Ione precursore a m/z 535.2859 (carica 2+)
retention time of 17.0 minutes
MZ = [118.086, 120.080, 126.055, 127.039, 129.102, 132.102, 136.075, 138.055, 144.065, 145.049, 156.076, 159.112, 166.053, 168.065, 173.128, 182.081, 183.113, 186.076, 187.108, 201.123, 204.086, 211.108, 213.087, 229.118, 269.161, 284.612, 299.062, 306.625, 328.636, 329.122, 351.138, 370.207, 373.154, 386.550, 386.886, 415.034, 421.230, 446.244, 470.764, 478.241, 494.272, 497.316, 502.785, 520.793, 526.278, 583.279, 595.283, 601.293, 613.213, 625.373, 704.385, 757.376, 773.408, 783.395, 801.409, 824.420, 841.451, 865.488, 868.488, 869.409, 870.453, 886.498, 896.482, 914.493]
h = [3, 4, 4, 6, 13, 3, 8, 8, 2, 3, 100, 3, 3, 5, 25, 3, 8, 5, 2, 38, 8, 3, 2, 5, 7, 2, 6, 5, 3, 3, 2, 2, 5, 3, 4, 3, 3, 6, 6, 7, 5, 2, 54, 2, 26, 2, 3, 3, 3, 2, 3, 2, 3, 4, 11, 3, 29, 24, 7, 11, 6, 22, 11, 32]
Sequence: EVSERVTLH
P(correct): 99%
Not ruled out: none
Modified residues: none | Calculated monoisotopic mass: 1068.5564 Da | Explained intensity: 52% | Cleavages seen: 7 of 8 | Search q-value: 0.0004 | Source protein: Protein odr-4 homolog (ODR4, Q5SWX8) | Protein positions: 131-139 | Taxon: Homo sapiens
Peak labels: 156.076 -> y1, 269.161 -> y2, 370.207 -> y3, 625.373 -> y5, 841.451 -> y7, 421.230 -> y7++, 470.764 -> y8++, 229.118 -> b2, 601.293 -> b5, 801.409 -> b7, 914.493 -> b8, 824.420 -> y7-NH3, 211.108 -> b2-H2O, 583.279 -> b5-H2O, 783.395 -> b7-H2O, 896.482 -> b8-H2O, 201.123 -> a2, 886.498 -> a8, 526.278 -> p-H2O++, 159.112 -> int VS-CO, 187.108 -> int VS

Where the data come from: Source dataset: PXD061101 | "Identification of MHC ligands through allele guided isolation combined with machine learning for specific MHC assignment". The biological source of the sample is Homo sapiens. Recorded for this sample: strain: LP-1; material: cell line MHC class I immunopeptides; extract: 20% acetonitrile C18 elution. The analysis was done without digesting the sample with a protease. Spectra were recorded on Q Exactive using HCD fragmentation.